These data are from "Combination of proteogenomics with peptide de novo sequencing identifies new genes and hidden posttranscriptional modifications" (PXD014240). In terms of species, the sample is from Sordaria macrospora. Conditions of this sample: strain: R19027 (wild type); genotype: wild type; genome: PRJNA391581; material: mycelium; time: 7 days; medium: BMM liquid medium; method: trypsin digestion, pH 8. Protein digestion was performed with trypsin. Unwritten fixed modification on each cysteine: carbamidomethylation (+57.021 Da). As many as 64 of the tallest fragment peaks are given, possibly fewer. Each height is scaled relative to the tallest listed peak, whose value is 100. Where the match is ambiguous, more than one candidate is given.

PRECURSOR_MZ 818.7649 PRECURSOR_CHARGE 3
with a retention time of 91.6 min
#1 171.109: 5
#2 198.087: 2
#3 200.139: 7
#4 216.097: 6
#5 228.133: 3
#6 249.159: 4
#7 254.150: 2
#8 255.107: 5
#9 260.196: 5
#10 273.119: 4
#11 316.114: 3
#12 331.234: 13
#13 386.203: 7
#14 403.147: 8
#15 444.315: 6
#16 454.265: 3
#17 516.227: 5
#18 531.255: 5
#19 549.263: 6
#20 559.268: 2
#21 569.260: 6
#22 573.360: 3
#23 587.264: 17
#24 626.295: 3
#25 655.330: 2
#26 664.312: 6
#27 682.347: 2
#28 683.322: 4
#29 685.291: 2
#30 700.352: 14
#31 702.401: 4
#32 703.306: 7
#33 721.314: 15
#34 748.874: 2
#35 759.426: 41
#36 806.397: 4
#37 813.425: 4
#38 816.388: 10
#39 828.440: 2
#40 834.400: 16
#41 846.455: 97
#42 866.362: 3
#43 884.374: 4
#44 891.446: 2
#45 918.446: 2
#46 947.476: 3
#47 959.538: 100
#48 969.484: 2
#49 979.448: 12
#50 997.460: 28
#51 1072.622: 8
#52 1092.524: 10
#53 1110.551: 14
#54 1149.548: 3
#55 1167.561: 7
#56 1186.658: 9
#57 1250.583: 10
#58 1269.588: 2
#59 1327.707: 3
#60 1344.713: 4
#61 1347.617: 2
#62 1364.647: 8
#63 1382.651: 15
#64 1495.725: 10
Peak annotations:
mz,ion
260.196,y2 +IK
331.234,y3 +A
444.315,y4 +I
573.360,y5 +E
702.401,y6 +E
759.426,y7 +G
846.455,y8 +S
959.538,y9 +I
1072.622,y10 +I
1186.658,y11 +N
1344.713,y13 +GT
171.109,b2 +IG
549.263,b6
721.314,b8 +GD
834.400,b9 +I
997.460,b10 +Y
1110.551,b11 +L
1167.561,b12 +G
1382.651,b14 +TN
1495.725,b15 +I
828.440,y8-H2O
1327.707,y13-NH3
531.255,b6-H2O
703.306,b8-H2O
816.388,b9-H2O
979.448,b10-H2O
1092.524,b11-H2O
1149.548,b12-H2O
1250.583,b13-H2O
1364.647,b14-H2O
806.397,a9
198.087,internal TN-H2O
200.139,internal NI-CO
216.097,internal TN
228.133,internal NI
255.107,internal GTN-H2O
273.119,internal GTN
316.114,internal GEE
386.203,internal LGTN
403.147,internal SGEE
What it could be:
* IGSGSFGDIYLGTNIISGEEIAIK, near certain
Chemical formula: C110H176N26O37 | Share of listed intensity explained: 84% | Cleavages seen: 17 of 23 | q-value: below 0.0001